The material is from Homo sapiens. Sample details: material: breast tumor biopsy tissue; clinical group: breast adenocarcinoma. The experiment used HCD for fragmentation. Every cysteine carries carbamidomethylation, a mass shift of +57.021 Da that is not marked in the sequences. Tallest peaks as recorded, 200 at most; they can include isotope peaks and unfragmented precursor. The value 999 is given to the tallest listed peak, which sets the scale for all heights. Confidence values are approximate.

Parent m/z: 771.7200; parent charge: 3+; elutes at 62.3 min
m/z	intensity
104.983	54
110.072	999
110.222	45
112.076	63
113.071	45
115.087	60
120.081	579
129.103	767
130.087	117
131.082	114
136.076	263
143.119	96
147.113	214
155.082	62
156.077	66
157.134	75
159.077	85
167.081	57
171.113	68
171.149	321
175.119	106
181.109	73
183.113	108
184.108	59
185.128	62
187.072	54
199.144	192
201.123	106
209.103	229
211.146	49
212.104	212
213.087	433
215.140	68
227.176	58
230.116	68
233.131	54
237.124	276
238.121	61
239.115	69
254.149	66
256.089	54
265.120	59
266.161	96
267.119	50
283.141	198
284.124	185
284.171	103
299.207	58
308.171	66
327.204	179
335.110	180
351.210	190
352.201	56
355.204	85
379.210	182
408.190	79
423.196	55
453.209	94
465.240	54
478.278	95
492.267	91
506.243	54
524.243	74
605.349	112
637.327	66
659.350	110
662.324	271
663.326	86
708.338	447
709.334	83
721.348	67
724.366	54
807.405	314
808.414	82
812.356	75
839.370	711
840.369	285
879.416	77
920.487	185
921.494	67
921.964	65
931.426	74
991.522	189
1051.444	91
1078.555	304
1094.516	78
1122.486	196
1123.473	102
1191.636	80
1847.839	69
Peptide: AVAHVDDMPN(deam)ALSALSDLHAHK, probability 70%; AVAHVDDMPNALSALSDLHAHK selected as M+1, probability 20%
Protein: Hemoglobin subunit alpha (HBA1, P69905)
Protein's organism: Homo sapiens
Neutral mass: 2312.138 Da
Matched peaks (top candidate):
mz,ion
147.113,y1
284.171,y2
355.204,y3
492.267,y4
605.349,y5
807.405,y7
920.487,y8
991.522,y9
1078.555,y10
1191.636,y11
171.113,b2
379.210,b4
478.278,b5
708.338,b7
839.370,b8
1051.444,b10
1122.486,b11
129.103,y1-18
130.087,y1-17
266.161,y2-18
238.121,y4-17^2
143.119,a2
284.124,PN(deam)A internal
308.171,VAH internal
423.196,AHVD internal
453.209,SDLH internal
110.072,immonium H
808.414,y7+i
840.369,b8+i
921.494,y8+i